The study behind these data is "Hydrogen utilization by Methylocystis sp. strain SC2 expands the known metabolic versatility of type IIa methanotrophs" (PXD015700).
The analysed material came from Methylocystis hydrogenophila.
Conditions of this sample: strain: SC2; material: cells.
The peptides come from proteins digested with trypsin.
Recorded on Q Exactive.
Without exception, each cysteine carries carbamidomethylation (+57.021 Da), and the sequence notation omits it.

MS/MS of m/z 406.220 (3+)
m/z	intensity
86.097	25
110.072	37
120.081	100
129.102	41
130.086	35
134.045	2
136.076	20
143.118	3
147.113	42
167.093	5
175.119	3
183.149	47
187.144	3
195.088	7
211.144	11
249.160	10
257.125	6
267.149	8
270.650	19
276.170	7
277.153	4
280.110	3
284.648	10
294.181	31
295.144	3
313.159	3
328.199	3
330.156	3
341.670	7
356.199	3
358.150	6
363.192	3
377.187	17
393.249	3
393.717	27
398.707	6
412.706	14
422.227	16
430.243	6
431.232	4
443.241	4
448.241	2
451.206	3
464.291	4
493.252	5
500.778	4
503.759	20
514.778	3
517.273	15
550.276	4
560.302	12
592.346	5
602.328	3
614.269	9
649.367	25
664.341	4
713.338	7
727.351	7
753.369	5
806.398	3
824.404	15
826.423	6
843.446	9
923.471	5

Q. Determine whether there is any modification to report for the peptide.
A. No, none.

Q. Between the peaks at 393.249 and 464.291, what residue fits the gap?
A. The match is alanine (A): gap 71.042, residue mass 71.037.

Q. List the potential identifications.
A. PLYGHGGAAVFK (prob. 99%)

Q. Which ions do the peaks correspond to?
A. imm F at 120.081, a2 at 183.149, y1 at 147.113, y1-18 at 129.102, imm H at 110.072, y1-17 at 130.086, y2 at 294.181, y8^2 at 393.717, imm L/I at 86.097, y7 at 649.367, imm Y at 136.076, y10^2 at 503.759, b8^2 at 377.187, y9^2 at 422.227, b9 at 824.404, b9^2 at 412.706, y11^2 at 560.302, b2 at 211.144, b5^2 at 284.648, y9 at 843.446, internal GH at 195.088, b7^2 at 341.670, y2-18 at 276.170, internal YGH at 358.150, internal GGAA at 257.125, y9-17 at 826.423, b10 at 923.471, b8 at 753.369, internal GH-28 at 167.093, y6 at 592.346, b5-18 at 550.276, y4 at 464.291, y2-17 at 277.153, b4 at 431.232, b3-18 at 356.199, y3 at 393.249, b6^2 at 313.159, b9-18 at 806.398

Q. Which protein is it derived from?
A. Glutathione synthetase (gshB, A0A9W6GWT6, Methylocystis echinoides), residues 160 to 171; the same sequence is also encoded elsewhere (other genes: 1).